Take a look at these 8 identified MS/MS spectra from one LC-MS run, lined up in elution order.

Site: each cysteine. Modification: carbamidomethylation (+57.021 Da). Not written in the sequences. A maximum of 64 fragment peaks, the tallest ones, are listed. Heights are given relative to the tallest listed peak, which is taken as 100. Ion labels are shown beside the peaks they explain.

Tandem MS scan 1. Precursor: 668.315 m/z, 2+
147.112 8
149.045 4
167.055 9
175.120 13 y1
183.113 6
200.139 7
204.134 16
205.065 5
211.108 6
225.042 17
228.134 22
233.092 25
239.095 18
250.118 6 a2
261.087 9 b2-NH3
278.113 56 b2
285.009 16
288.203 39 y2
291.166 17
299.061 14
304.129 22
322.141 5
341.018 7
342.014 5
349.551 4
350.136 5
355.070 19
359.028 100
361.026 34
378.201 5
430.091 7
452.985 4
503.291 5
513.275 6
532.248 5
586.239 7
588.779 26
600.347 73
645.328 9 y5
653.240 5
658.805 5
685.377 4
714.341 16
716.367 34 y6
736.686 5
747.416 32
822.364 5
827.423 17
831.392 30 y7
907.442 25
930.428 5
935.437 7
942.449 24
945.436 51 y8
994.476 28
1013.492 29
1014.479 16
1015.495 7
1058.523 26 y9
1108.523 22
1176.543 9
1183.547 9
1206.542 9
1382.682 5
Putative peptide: YNLNN(deam)AQNDLR
Conf.: 0.98
Chemical formula: C55H86N18O21 | Protein: Uncharacterized protein (Bd2726, Q6MJP4) | Position in protein: 543-553

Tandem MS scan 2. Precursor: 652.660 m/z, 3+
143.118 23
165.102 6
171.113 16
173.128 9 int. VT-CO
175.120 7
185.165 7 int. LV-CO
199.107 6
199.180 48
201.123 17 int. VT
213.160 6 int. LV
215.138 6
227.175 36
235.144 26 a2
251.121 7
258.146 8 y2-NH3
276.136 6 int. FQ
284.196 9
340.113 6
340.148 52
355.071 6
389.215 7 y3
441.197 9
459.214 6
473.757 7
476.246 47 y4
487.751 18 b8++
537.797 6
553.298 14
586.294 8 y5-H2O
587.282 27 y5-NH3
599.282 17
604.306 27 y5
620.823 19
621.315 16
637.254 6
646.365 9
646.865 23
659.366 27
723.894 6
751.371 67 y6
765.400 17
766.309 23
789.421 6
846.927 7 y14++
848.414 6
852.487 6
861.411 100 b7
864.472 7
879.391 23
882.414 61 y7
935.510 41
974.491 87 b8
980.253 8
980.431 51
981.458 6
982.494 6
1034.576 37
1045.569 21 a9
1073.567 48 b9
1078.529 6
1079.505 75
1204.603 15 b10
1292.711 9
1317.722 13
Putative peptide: YVTRPEDLVMFQSNQK isolated at M+1
Conf.: 0.99
Chemical formula: C86H135N23O27S | Protein: D,D-heptose 1,7-bisphosphate phosphatase (hisB, Q6MJ42) | Position in protein: 60-75

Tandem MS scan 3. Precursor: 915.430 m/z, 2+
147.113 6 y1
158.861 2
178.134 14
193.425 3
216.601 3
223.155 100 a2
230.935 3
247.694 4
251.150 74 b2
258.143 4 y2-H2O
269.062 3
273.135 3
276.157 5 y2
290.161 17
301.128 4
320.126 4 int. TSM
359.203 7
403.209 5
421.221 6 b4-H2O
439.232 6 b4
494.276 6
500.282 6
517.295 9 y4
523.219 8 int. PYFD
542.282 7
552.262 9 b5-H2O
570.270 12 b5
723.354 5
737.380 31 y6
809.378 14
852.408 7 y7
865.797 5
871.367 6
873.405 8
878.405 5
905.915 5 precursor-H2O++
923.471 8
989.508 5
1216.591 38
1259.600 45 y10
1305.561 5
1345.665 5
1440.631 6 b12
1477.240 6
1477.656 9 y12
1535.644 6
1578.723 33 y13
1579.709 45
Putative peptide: HITSMPYFDGYQLEK isolated at M+1
Conf.: 0.99
Chemical formula: C84H121N19O25S | Protein: PLD phosphodiesterase domain-containing protein (B9G79_12495, A0A1Z3NA63) | Position in protein: 554-568

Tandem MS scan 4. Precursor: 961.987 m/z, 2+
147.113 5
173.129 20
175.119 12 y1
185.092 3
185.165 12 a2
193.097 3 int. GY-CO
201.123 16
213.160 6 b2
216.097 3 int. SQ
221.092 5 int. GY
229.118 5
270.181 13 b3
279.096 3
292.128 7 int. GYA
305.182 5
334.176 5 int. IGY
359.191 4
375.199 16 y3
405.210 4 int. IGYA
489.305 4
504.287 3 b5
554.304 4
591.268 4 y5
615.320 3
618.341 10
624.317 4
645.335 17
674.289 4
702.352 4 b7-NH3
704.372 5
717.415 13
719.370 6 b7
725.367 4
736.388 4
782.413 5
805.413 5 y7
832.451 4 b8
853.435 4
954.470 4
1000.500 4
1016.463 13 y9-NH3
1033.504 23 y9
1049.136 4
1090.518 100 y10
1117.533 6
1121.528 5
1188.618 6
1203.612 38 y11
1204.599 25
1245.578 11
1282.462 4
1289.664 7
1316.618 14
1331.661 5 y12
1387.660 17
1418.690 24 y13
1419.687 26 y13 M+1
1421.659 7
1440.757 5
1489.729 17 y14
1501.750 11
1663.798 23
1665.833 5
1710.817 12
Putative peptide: VIGYASQIGPMTLTDAER isolated at M+1
Conf.: 0.99
Chemical formula: C83H136N22O28S | Protein: Chorismate synthase (aroC, Q6MHP7) | Position in protein: 157-174

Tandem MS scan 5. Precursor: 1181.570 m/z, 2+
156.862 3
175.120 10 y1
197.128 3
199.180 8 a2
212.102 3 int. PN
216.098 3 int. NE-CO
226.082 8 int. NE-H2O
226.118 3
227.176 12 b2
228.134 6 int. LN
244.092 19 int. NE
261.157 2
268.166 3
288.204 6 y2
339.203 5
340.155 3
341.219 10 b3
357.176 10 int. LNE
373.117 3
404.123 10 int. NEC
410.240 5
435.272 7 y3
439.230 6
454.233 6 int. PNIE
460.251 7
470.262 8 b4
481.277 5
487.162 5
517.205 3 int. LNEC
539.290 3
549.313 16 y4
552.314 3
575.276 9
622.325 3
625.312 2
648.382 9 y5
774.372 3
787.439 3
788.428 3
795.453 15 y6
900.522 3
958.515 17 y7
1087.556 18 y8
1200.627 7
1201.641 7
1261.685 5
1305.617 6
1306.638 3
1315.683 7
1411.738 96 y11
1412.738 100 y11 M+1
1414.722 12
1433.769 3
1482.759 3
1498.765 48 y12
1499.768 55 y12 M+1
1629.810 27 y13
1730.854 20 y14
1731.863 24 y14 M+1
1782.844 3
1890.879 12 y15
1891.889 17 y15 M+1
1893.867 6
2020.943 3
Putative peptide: ILNECTMSPNIEYFVNFIR isolated at M+2
Conf.: 0.85
Chemical formula: C106H162N26O31S2 | Protein: Acyl-[acyl-carrier-protein]--UDP-N-acetylglucosamine O-acyltransferase (B9G79_11360, A0A1Z3N9H5) | Position in protein: 237-255

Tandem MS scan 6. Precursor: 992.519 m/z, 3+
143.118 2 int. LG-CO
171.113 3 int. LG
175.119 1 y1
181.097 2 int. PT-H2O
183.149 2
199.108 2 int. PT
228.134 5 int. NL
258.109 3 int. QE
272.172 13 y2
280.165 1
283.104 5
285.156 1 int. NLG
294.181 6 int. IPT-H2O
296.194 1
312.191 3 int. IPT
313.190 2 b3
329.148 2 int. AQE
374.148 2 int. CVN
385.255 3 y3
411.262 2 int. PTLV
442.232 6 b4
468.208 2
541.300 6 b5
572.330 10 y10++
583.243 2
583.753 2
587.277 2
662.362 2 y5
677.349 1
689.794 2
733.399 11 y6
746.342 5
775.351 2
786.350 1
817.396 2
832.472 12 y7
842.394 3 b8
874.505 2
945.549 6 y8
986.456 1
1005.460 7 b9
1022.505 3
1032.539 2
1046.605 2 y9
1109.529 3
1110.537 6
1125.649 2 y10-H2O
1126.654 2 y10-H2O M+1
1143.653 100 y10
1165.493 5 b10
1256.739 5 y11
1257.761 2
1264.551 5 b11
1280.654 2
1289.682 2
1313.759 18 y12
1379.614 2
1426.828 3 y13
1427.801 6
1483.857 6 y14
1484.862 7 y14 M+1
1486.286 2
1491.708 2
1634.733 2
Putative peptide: IAQEVEDGYCVNLGIGIPTLVANYIPR isolated at M+1
Conf.: 0.99
Chemical formula: C133H212N34O41S | Protein: Succinyl-CoA--3-ketoacid-CoA transferase (B9G79_08660, A0A1Z3N896) | Position in protein: 12-38

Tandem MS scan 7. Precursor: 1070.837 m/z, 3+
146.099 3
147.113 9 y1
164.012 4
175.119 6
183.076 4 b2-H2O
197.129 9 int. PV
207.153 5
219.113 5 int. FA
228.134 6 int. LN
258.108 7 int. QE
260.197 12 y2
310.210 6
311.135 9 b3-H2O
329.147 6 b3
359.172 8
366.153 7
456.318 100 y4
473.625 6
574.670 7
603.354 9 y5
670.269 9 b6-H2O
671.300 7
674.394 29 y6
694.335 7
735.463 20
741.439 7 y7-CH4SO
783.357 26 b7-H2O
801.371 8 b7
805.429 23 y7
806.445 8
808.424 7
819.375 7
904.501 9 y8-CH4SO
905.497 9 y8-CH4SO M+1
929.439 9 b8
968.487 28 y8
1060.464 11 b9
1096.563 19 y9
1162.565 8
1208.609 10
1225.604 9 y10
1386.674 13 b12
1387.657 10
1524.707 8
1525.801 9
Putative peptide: EAQEETLQMLNVYSEFAEQYMAM(ox)PVIK isolated at M+2
Conf.: 0.98
Chemical formula: C141H218N32O47S3 | Protein: Proline--tRNA ligase (proS, Q6MIW2) | Position in protein: 181-207

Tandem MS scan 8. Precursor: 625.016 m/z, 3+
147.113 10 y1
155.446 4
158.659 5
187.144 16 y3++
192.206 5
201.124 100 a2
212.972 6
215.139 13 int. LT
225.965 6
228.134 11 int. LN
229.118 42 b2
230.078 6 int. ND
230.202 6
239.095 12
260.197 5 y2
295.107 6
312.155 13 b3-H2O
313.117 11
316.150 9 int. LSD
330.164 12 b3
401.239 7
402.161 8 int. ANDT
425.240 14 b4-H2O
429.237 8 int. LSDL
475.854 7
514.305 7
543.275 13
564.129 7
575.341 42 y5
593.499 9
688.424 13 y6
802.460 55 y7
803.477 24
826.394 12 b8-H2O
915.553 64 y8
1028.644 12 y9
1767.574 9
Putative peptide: DLTLANDTILNLSDLIK isolated at M+1
Conf.: 0.99
Chemical formula: C82H142N20O29 | Protein: Outer membrane protein assembly factor BamD (B9G79_17660, A0A1Z3NCS8) | Position in protein: 125-141

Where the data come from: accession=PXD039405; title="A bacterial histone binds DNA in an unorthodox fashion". The sample: organism: Bdellovibrio bacteriovorus; material: cells; extract: whole cell extract; method: Q Exactive, HCD, 120 min gradient. The proteins underwent trypsin digestion. Method used for fragmentation: HCD.